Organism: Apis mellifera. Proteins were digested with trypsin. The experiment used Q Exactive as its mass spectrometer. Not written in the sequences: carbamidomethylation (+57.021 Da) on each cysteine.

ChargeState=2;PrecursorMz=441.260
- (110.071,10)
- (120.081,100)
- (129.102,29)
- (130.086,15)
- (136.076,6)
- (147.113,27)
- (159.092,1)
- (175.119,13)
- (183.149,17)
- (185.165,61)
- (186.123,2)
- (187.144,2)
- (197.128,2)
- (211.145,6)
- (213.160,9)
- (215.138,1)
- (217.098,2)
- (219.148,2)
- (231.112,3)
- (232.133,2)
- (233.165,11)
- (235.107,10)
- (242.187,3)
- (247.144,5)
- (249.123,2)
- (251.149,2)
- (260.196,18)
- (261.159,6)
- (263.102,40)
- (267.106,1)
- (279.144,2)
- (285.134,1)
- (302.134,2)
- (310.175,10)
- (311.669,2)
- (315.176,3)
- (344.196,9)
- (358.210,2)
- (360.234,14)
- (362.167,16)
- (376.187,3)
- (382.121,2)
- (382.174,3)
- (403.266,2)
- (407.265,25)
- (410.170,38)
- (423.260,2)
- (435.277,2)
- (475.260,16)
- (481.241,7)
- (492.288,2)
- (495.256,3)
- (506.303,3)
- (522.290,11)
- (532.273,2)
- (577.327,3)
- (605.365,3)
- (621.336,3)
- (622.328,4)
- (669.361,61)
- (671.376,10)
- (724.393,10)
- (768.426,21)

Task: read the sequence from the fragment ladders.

Precursor m/z 441.260 at 2+ works out to 880.505 Da neutral mass.

Take water plus a proton (19.018) as the start and read the y series from the C-terminus:
y1 147.113: +128.095 = K
y2 260.196: +113.083 = L/I
y3 407.265: +147.069 = F
y4 522.290: +115.025 = D
y5 669.361: +147.071 = F
y6 768.426: +99.065 = V
MH+ - last y ion: 113.09 = L/I

The b-ion series, read from the N-terminus, with a start of 1.007 (one proton):
b2 213.160: +212.153 = a gap that could be L/I + V
b3 360.234: +147.074 = F
b4 475.260: +115.026 = D
b5 622.328: +147.068 = F
Beyond the last b ion, up to the whole peptide (MH+, less water): 241.17 = a gap that could be K + L/I

With a calculated mass of 880.506 Da, IVFDFLK is the matched peptide. The masses do not tell L from I, so that choice is not read from the ladders.

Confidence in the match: 0.99
What each peak is: imm. F = 120.081, a2 = 185.165, y5 = 669.361, internal-FD = 263.102, internal-FDF = 410.170, y1-18 = 129.102, y1 = 147.113, y3 = 407.265, y6 = 768.426, y2 = 260.196, b4 = 475.260, y1-17 = 130.086, b3 = 360.234, y4 = 522.290, internal-FL-28 = 233.165, internal-FD-28 = 235.107, b2 = 213.160, internal-FL = 261.159, internal-VF = 247.144, b5 = 622.328, internal-DFL = 376.187, y2-18 = 242.187, internal-VF-28 = 219.148